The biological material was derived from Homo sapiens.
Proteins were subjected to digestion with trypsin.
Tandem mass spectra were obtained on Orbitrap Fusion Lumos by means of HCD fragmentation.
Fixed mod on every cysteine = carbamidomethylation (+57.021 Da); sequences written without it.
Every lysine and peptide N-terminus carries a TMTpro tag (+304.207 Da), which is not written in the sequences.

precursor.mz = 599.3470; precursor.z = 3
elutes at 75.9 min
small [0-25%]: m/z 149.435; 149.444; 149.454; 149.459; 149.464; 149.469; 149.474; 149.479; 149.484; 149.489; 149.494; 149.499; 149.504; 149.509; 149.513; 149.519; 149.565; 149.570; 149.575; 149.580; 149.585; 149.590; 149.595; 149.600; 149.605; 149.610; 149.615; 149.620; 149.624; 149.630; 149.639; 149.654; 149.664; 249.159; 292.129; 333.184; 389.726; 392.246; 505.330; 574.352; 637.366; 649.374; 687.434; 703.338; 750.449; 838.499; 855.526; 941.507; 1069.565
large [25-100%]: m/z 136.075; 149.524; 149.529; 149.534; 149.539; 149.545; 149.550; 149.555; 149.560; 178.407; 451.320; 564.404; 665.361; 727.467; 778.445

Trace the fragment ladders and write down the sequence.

For the precursor at m/z 599.3470 in charge state 3+, the neutral mass is 1795.019 Da.

The y series goes from the C-terminus, and its starting value is water plus a proton (19.018):
y1 451.320: +432.302 = K(+304.21)
y2 564.404: +113.084 = L/I
y3 727.467: +163.063 = Y
y4 855.526: +128.059 = Q
Between the last y ion and the whole peptide (MH+): 940.50 = a gap (residues unknown)

b ladder, read from the N-terminal end, beginning with a proton (1.007):
b1 392.246: +391.239 = S with the terminal +304.21
b2 505.330: +113.084 = L/I
b3 665.361: +160.031 = C(+57.02)
b4 778.445: +113.084 = L/I
b5 941.507: +163.062 = Y
b6 1069.565: +128.058 = Q
Going from the last b ion to the whole peptide (MH+ minus water): 708.45 = a gap (residues unknown)

The matched peptide is SICLYQYLK, calculated mass 1795.020 Da. The ladders do not distinguish L from I.

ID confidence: secure
Ion assignments: y1 (451.32) | y2 (564.40) | y3 (727.47) | y4 (855.53) | b1 (392.25) | b2 (505.33) | b3 (665.36) | b4 (778.45) | b5 (941.51) | b6 (1069.57) | y4-17 (838.50) | a3 (637.37) | a4 (750.45) | immonium Y (136.08)